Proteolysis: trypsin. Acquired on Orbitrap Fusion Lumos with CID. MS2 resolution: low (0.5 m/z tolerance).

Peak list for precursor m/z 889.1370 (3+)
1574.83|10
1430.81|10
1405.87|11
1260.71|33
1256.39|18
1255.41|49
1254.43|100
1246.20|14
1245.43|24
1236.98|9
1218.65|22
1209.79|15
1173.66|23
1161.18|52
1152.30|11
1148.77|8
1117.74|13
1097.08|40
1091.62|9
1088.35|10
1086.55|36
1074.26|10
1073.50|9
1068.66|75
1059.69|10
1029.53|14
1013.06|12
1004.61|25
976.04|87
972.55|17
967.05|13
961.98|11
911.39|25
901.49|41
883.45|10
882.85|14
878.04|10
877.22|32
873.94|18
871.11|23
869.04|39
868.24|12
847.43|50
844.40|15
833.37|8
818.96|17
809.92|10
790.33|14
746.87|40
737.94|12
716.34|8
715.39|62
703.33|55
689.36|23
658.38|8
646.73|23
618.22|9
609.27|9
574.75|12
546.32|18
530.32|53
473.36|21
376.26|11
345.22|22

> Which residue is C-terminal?
Lysine, symbol K.

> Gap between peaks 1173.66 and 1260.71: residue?
The gap is 87.05, which matches serine (S), residue mass 87.03.

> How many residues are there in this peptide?
The peptide has 22 residues.

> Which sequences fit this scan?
{"[TMT6plex]-DSSK[TMT6plex]SQGSGLSSGGAGEGQGPK[TMT6plex]": 0.99}

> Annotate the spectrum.
ion	m/z
b17 2+	976.04
b19 2+	1068.66
y5	715.39
b10 2+	703.33
y3	530.32
y21 2+	1161.18
b14 2+	847.43
y7	901.49
b20 2+	1097.08
b11 2+	746.87
y10	1086.55
y12	1260.71
b18 2+	1004.61
b16 2+	911.39
y11	1173.66
b8-NH3	1218.65
b1	345.22
y2	473.36
b15-H2O 2+	873.94
b6 2+	546.32
y8	972.55
b13 2+	818.96
y6	844.40
b12 2+	790.33
y9	1029.53
b17-H2O 2+	967.05
y20 2+	1117.74
b11-H2O 2+	737.94
b7 2+	574.75
y1	376.26
y21-H2O 2+	1152.30
b10	1405.87
b19-H2O 2+	1059.69
y19 2+	1074.26
y14	1430.81
b13-H2O 2+	809.92
y16	1574.83
b6	1091.62
y5 13C	716.34
b7	1148.77
y4	658.38